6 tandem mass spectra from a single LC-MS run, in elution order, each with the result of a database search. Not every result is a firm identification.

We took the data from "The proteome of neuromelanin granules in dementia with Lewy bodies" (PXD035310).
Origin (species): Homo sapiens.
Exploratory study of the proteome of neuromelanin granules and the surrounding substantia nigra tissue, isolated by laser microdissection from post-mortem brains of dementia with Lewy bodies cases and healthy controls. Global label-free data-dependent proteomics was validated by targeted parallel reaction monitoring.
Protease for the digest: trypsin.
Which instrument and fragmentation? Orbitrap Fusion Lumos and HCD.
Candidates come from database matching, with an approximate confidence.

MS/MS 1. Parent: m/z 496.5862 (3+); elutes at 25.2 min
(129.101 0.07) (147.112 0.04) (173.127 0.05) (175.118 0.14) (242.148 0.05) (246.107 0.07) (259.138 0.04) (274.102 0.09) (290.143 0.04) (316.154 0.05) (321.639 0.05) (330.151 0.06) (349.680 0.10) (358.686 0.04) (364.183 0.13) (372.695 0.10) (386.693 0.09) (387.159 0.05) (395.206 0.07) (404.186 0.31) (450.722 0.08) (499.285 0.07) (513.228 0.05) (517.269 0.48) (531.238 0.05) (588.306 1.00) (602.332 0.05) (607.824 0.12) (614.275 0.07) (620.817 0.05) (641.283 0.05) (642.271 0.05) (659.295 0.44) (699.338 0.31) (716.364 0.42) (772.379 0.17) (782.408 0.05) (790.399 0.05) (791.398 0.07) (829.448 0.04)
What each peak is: 175.118 is y1, 290.143 is y2, 404.186 is y3, 517.269 is y4, 259.138 is y4++, 588.306 is y5, 716.364 is y6, 358.686 is y6++, 829.448 is y7, 607.824 is y10++, 274.102 is b2, 531.238 is b4, 659.295 is b5, 330.151 is b5++, 772.379 is b6, 386.693 is b6++, 450.722 is b7++, 387.159 is y3-NH3, 699.338 is y6-NH3, 349.680 is y6-H2O++, 513.228 is b4-H2O, 641.283 is b5-H2O, 642.271 is b5-NH3, 321.639 is b5-NH3++, 246.107 is a2, 242.148 is internal QL, 499.285 is internal KEQL
Peptide call: [Carbamidomethyl]-SEKEQLQALNDR
Probability correct: 65%
Could also be: SE[Carbamidomethyl]KEQLQALNDR [5%]; something unlisted [30%]
Same sequence; the site is what is uncertain.
Neutral mass: 1486.737 Da

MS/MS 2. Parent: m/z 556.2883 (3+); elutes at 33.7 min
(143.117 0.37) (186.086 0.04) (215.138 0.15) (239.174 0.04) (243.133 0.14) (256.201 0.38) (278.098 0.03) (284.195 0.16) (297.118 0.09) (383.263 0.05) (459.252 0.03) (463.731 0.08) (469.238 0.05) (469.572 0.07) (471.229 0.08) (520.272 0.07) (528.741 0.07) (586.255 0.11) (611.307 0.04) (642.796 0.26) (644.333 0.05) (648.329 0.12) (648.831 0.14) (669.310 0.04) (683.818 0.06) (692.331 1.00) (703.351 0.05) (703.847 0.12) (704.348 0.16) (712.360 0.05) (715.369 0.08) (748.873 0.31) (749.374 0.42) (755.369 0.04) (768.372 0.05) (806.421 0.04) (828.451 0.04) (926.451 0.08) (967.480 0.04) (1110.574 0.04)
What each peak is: 471.229 is y7++, 528.741 is y8++, 586.255 is y9++, 642.796 is y10++, 692.331 is y11++, 748.873 is y12++, 284.195 is b2, 383.263 is b3, 683.818 is y11-NH3++, 143.117 is a1, 256.201 is a2, 749.374 is y12++ 13C
Peptide call: [Carbamidomethyl]-ILVLDDTNHERER
Probability correct: 85%
Could also be: something unlisted [15%]
Protein's organism: Homo sapiens | Neutral mass: 1665.843 Da

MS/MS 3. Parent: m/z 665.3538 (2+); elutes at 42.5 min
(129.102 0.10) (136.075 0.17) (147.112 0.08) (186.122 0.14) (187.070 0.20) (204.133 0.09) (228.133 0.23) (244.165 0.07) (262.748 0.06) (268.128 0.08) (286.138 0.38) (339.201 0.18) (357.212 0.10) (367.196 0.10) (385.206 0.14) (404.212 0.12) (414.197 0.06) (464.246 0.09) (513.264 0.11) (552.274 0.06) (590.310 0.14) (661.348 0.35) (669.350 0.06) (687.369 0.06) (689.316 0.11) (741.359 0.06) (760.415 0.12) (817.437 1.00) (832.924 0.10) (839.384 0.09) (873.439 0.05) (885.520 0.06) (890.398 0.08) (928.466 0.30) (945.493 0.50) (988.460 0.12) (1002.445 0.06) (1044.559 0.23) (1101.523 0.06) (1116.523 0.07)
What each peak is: 147.112 is y1, 404.212 is y3, 590.310 is y5, 661.348 is y6, 760.415 is y7, 817.437 is y8, 945.493 is y9, 1044.559 is y10, 187.070 is b2, 286.138 is b3, 385.206 is b4, 513.264 is b5, 669.350 is b7, 129.102 is y1-H2O, 928.466 is y9-NH3, 464.246 is y9-H2O++, 268.128 is b3-H2O, 367.196 is b4-H2O, 552.274 is b6-H2O, 357.212 is a4, 228.133 is internal VQ
Peptide call: EGVVQGVASVAE[Carbamidomethyl]K
Probability correct: 65%
Could also be: EGVVQGVASVAEK[Carbamidomethyl] [10%]; something unlisted [25%]
Same sequence; the site is what is uncertain.
Neutral mass: 1328.693 Da

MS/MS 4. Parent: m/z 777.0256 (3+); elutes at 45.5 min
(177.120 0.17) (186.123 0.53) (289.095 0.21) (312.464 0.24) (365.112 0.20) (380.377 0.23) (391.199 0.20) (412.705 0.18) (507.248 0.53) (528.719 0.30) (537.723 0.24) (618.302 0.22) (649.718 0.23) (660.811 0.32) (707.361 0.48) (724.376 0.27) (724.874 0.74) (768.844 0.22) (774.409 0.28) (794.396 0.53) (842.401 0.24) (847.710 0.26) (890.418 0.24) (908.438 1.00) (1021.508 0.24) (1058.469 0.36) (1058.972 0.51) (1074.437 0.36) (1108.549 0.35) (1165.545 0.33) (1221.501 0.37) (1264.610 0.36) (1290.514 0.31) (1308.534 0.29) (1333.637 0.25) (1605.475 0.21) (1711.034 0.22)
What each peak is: 507.248 is y5, 707.361 is y7, 794.396 is y8, 908.438 is y9, 1021.508 is y10, 1108.549 is y11, 1058.469 is y20++, 1074.437 is b10, 537.723 is b10++, 1221.501 is b11, 1308.534 is b12, 890.418 is y9-H2O, 528.719 is b10-H2O++, 1290.514 is b12-H2O, 186.123 is a2, 1058.972 is y20++ 13C
Peptide call: [Carbamidomethyl]-GVSGDRDENSFSLNSSISSSAR
Probability correct: 30%
Could also be: something unlisted [70%]
Neutral mass: 2328.055 Da

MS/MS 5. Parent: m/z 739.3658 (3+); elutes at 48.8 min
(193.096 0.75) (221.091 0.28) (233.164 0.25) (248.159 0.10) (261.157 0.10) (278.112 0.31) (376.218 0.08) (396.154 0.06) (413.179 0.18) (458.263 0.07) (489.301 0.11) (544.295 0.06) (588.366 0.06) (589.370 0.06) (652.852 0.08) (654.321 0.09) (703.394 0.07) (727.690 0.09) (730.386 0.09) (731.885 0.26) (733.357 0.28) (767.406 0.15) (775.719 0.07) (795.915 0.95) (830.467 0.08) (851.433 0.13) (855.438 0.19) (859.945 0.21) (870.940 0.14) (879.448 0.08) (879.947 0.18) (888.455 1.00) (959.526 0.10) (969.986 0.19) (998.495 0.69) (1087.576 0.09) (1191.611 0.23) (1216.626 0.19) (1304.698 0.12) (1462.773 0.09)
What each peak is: 703.394 is y7, 1191.611 is y11, 1304.698 is y12, 652.852 is y12++, 1462.773 is y14, 731.885 is y14++, 767.406 is y15++, 795.915 is y16++, 859.945 is y17++, 888.455 is y18++, 969.986 is y19++, 998.495 is y20++, 221.091 is b2, 278.112 is b3, 851.433 is y17-NH3++, 879.448 is y18-H2O++, 879.947 is y18-NH3++, 193.096 is a2, 733.357 is precursor-H2O+++
Peptide call: GYGYGQGAGTLSTDK[Carbamidomethyl]GESLGIK
Probability correct: 20%
Could also be: GYGYGQGAGTLSTD[Carbamidomethyl]KGESLGIK [15%]; GYGYGQGAGTLSTDKGE[Carbamidomethyl]SLGIK [5%]; something unlisted [60%]
Same sequence; the site is what is uncertain.
Neutral mass: 2215.076 Da

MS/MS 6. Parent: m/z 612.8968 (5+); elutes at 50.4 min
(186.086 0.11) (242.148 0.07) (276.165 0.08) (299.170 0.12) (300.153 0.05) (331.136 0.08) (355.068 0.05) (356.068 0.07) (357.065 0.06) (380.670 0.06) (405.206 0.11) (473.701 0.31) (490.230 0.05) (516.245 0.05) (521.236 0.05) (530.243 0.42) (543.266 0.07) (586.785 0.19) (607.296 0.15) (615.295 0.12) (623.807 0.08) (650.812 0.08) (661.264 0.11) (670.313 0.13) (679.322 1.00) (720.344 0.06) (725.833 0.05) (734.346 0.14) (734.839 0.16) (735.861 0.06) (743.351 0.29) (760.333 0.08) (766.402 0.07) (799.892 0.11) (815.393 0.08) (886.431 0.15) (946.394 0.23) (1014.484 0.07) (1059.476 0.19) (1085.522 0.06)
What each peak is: no ion series assigned
Peptide call: unknown
Neutral mass: 3059.448 Da